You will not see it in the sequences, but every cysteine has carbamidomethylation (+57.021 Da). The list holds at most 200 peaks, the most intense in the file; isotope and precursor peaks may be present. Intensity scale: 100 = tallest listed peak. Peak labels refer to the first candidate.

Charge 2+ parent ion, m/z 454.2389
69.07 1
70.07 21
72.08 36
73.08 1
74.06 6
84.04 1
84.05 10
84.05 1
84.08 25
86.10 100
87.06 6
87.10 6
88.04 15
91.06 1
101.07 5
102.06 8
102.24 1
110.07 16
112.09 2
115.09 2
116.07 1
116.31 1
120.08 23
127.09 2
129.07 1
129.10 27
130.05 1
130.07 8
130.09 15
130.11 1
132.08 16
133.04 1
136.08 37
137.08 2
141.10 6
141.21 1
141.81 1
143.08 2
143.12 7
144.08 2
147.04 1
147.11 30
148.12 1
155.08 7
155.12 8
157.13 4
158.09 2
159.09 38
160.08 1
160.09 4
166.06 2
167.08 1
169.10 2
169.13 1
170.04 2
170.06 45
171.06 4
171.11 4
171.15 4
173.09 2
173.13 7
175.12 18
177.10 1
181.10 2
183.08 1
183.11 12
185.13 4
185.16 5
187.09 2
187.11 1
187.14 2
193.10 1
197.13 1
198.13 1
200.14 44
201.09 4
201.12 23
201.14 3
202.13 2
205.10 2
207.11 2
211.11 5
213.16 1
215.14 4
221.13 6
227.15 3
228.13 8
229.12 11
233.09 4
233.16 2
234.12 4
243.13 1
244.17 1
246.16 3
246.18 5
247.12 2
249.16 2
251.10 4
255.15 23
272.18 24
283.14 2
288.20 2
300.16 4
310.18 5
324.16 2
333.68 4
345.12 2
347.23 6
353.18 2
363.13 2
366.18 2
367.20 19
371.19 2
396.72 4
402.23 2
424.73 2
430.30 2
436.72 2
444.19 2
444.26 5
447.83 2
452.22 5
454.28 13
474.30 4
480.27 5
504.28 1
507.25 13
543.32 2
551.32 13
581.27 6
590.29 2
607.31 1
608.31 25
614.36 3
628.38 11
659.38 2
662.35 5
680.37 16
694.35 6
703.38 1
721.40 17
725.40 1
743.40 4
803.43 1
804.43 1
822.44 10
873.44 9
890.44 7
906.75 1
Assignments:
72.08: imm(V)
73.08: imm(V) M+1
74.06: imm(T)
84.08: imm(K-NH3)
86.10: imm(L/I)
87.10: imm(L/I) M+1
129.10: y_1-H2O
130.09: y_1-NH3
133.04: imm(C(cam))
147.11: y_1
148.12: y_1 M+1
159.09: imm(W)
160.09: imm(W) M+1
246.18: y_2
272.18: a_2
347.23: y_3
590.29: y_5-H2O
608.31: y_5
703.38: y_6-H2O
721.40: y_6
Match: WLTCTVK [near certain, 99%]
Modifications: only the fixed ones | Formula: C41H66N10O11S | Matched intensity: 34% | Bonds covered: 5 of 6 | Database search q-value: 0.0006 | Neutral mass: 906.463 Da | Stretches of unproven order: T3-C4

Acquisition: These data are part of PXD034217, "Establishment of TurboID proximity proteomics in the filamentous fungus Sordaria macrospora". Derived from Sordaria macrospora. The sample: material: mycelium; medium: Sordaria Westergaard's medium with 50 nM biotin and 40 mg/L arginine; time: 4 days growth; treatment: biotin boost 10 µM, 30 min; extract: biotin affinity purification (Strep-Tactin). The protease used was trypsin. Data acquired on Q Exactive HF. Peaks come from MaxQuant's processed lists, in which most multiply charged fragments are given as 1+.